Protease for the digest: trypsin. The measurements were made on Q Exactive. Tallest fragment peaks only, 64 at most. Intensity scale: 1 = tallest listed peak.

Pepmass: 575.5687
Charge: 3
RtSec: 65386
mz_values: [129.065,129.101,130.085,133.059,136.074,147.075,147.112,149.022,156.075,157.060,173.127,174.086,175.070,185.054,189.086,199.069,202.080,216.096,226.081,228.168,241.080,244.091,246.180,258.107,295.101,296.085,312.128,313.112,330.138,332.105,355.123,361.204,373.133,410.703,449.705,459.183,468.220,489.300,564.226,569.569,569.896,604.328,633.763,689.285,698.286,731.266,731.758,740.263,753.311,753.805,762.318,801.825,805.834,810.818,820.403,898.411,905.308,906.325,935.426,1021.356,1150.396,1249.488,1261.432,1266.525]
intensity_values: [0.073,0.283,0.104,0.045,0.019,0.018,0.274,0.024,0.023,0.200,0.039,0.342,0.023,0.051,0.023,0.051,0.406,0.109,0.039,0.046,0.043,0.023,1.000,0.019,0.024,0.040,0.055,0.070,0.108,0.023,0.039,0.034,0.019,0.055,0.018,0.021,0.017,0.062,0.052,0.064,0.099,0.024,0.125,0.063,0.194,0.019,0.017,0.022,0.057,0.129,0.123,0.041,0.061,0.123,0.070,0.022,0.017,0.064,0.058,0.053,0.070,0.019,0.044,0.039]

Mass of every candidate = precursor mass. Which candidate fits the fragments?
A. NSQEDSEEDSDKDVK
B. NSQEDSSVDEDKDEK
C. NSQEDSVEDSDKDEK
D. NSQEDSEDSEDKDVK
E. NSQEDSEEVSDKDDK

D fits best. Matched b and y ion counts: 16 for A, 9 for B, 9 for C, 19 for D and 12 for E.

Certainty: very strong
Fragment annotation: y1 +K at 147.112, y2 +V at 246.180, y3 +D at 361.204, y4 +K at 489.300, y5 +D at 604.328, y7 +SE at 820.403, y7^2 at 410.703, y8 +D at 935.426, y8^2 at 468.220, y11 +DSE at 1266.525, y11^2 at 633.763, y12^2 +E at 698.286, y13^2 +Q at 762.318, y14^2 +S at 805.834, b2 +NS at 202.080, b3 +Q at 330.138, b4 +E at 459.183, b8 at 905.308, b13^2 at 740.263, y1-H2O at 129.101, y1-NH3 at 130.085, y2-H2O at 228.168, y11-NH3 at 1249.488, y12-H2O^2 at 689.285, y13-H2O^2 at 753.311, y13-NH3^2 at 753.805, b2-NH3 at 185.054, b3-H2O at 312.128, b3-NH3 at 313.112, b13-H2O^2 at 731.266, b13-NH3^2 at 731.758, a2 at 174.086, p-H2O^3 at 569.569, p-NH3^3 at 569.896, int. SQ at 216.096, int. QE at 258.107, int. EDS at 332.105, int. QED-H2O at 355.123, int. QED at 373.133